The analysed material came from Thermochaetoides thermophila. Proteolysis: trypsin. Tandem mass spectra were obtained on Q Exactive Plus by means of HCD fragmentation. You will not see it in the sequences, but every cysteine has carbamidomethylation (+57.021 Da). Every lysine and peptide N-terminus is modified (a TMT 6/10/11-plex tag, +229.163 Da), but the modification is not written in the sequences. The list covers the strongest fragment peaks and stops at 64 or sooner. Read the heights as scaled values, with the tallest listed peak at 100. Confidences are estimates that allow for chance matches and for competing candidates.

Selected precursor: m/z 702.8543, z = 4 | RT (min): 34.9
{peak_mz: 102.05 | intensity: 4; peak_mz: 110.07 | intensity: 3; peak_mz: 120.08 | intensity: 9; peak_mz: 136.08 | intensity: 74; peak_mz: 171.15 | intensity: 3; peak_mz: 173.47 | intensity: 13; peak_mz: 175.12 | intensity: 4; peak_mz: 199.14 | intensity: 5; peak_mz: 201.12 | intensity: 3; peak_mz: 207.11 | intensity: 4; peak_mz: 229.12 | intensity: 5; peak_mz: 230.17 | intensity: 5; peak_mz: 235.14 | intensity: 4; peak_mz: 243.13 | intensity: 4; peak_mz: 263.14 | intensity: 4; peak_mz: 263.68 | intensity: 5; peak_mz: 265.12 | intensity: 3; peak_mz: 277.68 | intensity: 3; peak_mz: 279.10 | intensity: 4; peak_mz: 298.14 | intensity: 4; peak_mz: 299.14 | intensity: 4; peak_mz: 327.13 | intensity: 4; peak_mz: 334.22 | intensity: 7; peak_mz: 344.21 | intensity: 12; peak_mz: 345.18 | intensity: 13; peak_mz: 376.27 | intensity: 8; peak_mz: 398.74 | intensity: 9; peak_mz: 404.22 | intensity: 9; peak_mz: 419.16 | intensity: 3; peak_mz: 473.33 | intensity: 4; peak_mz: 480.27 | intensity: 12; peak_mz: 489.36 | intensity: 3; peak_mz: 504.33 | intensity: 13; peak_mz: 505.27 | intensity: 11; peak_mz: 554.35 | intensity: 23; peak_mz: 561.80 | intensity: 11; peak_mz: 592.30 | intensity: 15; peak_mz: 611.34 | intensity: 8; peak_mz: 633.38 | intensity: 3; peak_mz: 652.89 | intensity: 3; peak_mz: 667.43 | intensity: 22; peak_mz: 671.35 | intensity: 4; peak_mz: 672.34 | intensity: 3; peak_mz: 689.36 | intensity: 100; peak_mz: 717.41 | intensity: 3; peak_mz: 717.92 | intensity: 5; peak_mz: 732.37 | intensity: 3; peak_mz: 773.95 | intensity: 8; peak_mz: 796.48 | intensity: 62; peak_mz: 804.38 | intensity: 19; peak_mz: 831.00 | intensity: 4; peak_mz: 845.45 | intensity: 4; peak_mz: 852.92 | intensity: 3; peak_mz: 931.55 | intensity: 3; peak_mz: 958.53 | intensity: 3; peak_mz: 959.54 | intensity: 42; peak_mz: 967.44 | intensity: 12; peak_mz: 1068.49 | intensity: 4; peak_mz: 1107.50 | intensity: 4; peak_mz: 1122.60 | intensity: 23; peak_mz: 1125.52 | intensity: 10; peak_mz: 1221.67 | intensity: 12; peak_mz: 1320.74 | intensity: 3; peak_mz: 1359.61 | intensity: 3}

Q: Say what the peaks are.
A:
m/z 175.12: y1
m/z 404.22: y4
m/z 505.27: y5
m/z 592.30: y6
m/z 689.36: y7
m/z 345.18: y7++
m/z 804.38: y8
m/z 967.44: y9
m/z 1068.49: y10
m/z 1125.52: y11
m/z 1359.61: y13
m/z 344.21: b1
m/z 554.35: b3
m/z 667.43: b4
m/z 796.48: b5
m/z 959.54: b6
m/z 1122.60: b7
m/z 1221.67: b8
m/z 1320.74: b9
m/z 671.35: y7-H2O
m/z 672.34: y7-NH3
m/z 1107.50: y11-H2O
m/z 931.55: a6
m/z 171.15: VV-CO internal
m/z 199.14: VV internal
m/z 201.12: VE-CO internal
m/z 229.12: VE internal
m/z 235.14: YV-CO internal
m/z 243.13: IE internal
m/z 263.14: YV internal
m/z 265.12: TY internal
m/z 279.10: YD internal
m/z 299.14: YY-CO internal
m/z 327.13: YY internal
m/z 102.05: immonium E
m/z 120.08: immonium F
m/z 136.08: immonium Y
m/z 230.17: intact tag

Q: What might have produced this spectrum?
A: NPLIEYYVVESFGTYDPSTGATR (confidence 0.99)

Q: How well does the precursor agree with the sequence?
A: Error +0.9 ppm vs. calculated m/z 702.8537.

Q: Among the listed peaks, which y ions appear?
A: y1, y4, y5, y6, y7, y8, y9, y10, y11 and y13.

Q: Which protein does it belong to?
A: Endo-1,4-beta-xylanase (CTHT_0042130, G0SAF9, Chaetomium thermophilum), residues 93 to 115.

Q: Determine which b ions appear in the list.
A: b1, b3, b4, b5, b6, b7, b8 and b9.